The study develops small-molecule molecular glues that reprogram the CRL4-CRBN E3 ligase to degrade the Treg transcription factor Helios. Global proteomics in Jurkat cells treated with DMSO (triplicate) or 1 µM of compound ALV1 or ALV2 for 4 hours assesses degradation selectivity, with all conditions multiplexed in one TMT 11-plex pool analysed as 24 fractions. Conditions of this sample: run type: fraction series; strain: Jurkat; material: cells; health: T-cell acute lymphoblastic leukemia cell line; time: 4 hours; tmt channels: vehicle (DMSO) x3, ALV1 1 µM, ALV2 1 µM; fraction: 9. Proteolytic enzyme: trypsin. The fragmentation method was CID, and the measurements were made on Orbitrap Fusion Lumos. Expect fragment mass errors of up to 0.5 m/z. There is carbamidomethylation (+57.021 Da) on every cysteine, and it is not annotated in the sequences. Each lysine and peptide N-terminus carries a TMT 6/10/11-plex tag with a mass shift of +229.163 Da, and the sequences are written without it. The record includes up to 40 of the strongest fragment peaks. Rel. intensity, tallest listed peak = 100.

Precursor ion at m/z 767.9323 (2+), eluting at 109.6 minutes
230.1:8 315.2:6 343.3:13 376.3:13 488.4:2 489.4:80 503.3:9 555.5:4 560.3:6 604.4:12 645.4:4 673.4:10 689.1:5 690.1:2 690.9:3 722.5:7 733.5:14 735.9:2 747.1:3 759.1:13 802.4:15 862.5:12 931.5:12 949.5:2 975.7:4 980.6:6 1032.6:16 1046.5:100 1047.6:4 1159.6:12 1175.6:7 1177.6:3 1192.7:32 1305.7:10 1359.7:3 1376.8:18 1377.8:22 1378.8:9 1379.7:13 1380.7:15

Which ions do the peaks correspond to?
y1 +K 376.3
y2 +L 489.4
y3 +D 604.4
y4 +E 733.5
y5 +E 862.5
y6 +L 975.7
y6^2 488.4
y7 +G 1032.6
y8 +C 1192.7
b1 +I 343.3
b2 +C 503.3
b3 +G 560.3
b4 +L 673.4
b5 +E 802.4
b6 +E 931.5
b7 +D 1046.5
b8 +L 1159.6
y8-NH3 1175.6
a1 315.2
a4 645.4
prec-H2O^2 759.1
b7 M+1 1047.6

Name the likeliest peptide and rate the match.
ICGLEEDLK
ID confidence: 0.99
Lower-ranked matches: none in contention

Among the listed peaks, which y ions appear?
y1, y2, y3, y4, y5, y6, y7 and y8.

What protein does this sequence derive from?
Rho-associated protein kinase 2 (ROCK2, O75116), residues 648 to 656.

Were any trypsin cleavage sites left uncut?
Zero.

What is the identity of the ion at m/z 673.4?
m/z 673.4 represents b4, namely the first 4 residues (ICGL), charge 1+.